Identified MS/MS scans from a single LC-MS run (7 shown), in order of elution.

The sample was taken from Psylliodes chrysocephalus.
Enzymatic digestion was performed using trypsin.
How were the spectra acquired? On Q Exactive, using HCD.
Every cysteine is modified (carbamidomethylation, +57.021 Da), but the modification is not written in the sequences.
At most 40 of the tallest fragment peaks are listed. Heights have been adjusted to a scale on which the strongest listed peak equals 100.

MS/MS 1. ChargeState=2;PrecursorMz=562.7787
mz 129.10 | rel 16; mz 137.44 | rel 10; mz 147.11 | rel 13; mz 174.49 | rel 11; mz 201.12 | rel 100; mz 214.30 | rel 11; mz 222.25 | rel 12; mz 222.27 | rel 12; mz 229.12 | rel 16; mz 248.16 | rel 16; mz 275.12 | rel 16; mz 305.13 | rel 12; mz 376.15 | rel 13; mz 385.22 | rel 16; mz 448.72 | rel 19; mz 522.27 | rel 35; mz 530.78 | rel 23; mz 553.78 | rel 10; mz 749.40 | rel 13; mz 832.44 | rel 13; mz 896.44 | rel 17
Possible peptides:
* DIM[+15.9949]NIHHTK, very high
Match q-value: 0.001
Fragment annotation: 147.11 y1, 248.16 y2, 385.22 y3, 522.27 y4, 749.40 y6, 896.44 y7, 448.72 y7(2+), 229.12 b2, 376.15 b3, 129.10 y1-H2O, 832.44 y7-CH4SO, 201.12 a2, 530.78 precursor-CH4SO(2+), 553.78 precursor-H2O(2+), 275.12 HH internal

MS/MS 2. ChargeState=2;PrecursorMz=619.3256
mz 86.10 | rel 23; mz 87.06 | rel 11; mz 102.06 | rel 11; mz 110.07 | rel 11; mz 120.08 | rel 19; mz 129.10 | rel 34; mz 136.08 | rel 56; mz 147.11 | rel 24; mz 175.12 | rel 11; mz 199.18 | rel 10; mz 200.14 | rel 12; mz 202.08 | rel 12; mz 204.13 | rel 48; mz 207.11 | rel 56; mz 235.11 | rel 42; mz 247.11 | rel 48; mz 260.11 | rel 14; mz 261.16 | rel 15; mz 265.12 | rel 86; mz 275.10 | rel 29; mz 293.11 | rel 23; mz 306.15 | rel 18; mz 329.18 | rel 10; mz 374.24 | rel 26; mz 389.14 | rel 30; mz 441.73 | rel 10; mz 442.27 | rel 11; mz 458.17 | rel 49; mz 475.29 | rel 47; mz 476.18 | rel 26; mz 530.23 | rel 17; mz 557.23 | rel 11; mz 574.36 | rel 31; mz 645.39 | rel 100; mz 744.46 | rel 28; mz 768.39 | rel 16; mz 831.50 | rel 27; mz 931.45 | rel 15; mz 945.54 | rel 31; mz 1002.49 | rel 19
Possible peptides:
* EYNSVAVTGIGK, very high
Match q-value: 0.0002
Fragment annotation: 147.11 y1, 204.13 y2, 374.24 y4, 475.29 y5, 574.36 y6, 645.39 y7, 744.46 y8, 831.50 y9, 945.54 y10, 293.11 b2, 129.10 y1-H2O, 275.10 b2-H2O, 389.14 b3-H2O, 476.18 b4-H2O, 102.06 a1, 265.12 a2, 202.08 NS internal, 329.18 AVTG internal, 86.10 imm L/I, 87.06 imm N, 136.08 imm Y

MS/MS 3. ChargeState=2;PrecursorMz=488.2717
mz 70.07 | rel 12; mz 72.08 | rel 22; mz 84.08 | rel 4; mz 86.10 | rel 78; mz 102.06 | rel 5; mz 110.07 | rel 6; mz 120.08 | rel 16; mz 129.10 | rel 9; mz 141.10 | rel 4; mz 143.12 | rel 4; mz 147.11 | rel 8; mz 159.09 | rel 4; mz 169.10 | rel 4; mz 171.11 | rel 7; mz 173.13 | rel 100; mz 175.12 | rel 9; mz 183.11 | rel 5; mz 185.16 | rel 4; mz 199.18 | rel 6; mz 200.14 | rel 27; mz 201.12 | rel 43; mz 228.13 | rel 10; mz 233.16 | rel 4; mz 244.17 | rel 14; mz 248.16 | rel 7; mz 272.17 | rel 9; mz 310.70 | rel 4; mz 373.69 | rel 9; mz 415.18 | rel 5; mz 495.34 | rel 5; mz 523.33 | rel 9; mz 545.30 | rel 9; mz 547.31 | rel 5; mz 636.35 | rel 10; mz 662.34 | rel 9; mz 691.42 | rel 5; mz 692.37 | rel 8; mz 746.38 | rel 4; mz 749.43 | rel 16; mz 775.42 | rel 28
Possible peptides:
* SILDDALTK, very high
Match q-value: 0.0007
Fragment annotation: 147.11 y1, 248.16 y2, 547.31 y5, 662.34 y6, 775.42 y7, 201.12 b2, 129.10 y1-H2O, 183.11 b2-H2O, 173.13 a2, 415.18 LDDA internal, 84.08 imm K-NH3, 86.10 imm L/I

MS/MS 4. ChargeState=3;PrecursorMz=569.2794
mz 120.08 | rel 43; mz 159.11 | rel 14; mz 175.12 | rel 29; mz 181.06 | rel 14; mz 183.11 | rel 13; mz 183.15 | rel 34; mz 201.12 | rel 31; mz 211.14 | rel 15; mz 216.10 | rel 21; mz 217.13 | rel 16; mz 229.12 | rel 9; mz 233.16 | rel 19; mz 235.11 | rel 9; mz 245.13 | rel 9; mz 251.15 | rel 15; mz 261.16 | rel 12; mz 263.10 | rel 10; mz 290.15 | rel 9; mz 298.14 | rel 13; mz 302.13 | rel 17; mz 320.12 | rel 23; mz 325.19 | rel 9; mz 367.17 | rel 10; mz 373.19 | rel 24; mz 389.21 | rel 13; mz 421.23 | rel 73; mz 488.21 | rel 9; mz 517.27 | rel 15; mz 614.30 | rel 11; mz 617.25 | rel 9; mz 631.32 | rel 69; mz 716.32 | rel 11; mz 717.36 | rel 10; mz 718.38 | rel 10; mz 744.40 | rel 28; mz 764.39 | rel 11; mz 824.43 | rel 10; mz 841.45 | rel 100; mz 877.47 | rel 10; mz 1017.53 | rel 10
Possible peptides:
* EVSVDFGMPLNQVDR, very high
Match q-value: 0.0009
Fragment annotation: 175.12 y1, 290.15 y2, 389.21 y3, 517.27 y4, 631.32 y5, 744.40 y6, 841.45 y7, 421.23 y7(2+), 229.12 b2, 824.43 y7-NH3, 298.14 b3-H2O, 716.32 b7-H2O, 201.12 a2, 183.15 PL-CO internal, 211.14 PL internal, 235.11 DF-CO internal, 263.10 DF internal, 302.13 SVD internal, 320.12 DFG internal, 325.19 PLN internal, 120.08 imm F

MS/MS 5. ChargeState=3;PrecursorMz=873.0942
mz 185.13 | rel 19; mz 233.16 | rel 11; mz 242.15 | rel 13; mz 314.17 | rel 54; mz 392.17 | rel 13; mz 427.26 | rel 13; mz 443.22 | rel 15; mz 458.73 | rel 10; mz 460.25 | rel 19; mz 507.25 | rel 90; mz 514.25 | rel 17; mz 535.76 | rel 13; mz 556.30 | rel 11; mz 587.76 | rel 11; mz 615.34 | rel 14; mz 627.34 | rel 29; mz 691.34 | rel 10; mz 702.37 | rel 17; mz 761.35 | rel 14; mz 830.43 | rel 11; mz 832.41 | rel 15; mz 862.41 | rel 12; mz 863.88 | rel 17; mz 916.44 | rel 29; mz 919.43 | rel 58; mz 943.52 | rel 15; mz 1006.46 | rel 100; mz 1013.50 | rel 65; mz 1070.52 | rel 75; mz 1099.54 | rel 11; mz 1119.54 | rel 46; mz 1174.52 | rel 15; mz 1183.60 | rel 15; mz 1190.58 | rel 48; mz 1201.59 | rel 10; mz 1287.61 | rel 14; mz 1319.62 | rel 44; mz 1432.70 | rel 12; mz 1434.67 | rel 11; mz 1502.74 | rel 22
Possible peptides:
* VKETEEQNTDIFLGPPQWLGCR, high
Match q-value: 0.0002
Fragment annotation: 392.17 y3, 691.34 y5, 916.44 y7, 458.73 y7(2+), 1013.50 y8, 507.25 y8(2+), 1070.52 y9, 535.76 y9(2+), 1183.60 y10, 830.43 y14(2+), 1174.52 b10, 587.76 b10(2+), 1287.61 b11, 1434.67 b12

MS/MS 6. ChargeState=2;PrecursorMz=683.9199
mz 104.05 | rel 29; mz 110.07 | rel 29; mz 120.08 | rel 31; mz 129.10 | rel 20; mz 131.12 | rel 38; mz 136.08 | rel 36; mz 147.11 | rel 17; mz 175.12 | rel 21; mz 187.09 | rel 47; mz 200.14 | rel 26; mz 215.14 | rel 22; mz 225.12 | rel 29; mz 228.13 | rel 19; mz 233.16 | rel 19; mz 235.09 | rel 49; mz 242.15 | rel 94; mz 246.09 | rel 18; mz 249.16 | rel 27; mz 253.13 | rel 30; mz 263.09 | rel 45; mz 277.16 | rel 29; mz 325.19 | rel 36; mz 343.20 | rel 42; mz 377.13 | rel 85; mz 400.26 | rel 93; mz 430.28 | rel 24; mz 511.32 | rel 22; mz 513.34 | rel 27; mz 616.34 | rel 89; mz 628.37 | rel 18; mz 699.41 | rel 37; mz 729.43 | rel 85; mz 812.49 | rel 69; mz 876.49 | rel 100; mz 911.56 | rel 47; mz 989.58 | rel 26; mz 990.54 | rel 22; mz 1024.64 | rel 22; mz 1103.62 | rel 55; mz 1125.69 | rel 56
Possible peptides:
* LQTLVLADLPGVK, very high
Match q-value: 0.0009
Fragment annotation: 147.11 y1, 400.26 y4, 513.34 y5, 628.37 y6, 699.41 y7, 812.49 y8, 911.56 y9, 1024.64 y10, 1125.69 y11, 242.15 b2, 343.20 b3, 129.10 y1-H2O, 225.12 b2-NH3, 325.19 b3-H2O
Looks chimeric with: MMNLFLGEGVVR [z=2] - 175.12 y1, 263.09 b2, 377.13 b3, 430.28 y4, 616.34 y6, 729.43 y7, 876.49 y8, 989.58 y9, 1103.62 y10

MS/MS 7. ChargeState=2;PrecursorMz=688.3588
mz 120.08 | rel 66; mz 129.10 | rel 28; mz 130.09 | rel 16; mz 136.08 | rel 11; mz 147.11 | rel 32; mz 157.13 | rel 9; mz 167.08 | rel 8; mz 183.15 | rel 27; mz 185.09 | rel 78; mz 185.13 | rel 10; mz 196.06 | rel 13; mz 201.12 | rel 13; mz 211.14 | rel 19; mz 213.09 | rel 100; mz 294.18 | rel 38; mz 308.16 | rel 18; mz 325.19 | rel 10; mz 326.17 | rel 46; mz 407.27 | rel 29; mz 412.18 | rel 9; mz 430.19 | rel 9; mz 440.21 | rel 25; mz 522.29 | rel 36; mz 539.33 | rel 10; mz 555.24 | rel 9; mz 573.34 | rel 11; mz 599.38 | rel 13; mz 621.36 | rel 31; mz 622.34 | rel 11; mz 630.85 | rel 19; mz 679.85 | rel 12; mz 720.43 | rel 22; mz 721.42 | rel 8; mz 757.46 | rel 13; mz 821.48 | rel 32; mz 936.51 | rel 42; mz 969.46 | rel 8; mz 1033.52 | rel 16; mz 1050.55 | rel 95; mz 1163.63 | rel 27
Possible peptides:
* DPLNDTVVDLFK, very high
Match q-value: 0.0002
Fragment annotation: 147.11 y1, 294.18 y2, 407.27 y3, 522.29 y4, 621.36 y5, 720.43 y6, 821.48 y7, 936.51 y8, 1050.55 y9, 1163.63 y10, 630.85 y11(2+), 213.09 b2, 326.17 b3, 440.21 b4, 555.24 b5, 969.46 b9, 129.10 y1-H2O, 130.09 y1-NH3, 1033.52 y9-NH3, 622.34 y11-NH3(2+), 308.16 b3-H2O, 185.09 a2, 679.85 precursor-NH3(2+), 183.15 PL-CO internal, 201.12 TV internal, 211.14 PL internal, 325.19 PLN internal, 120.08 imm F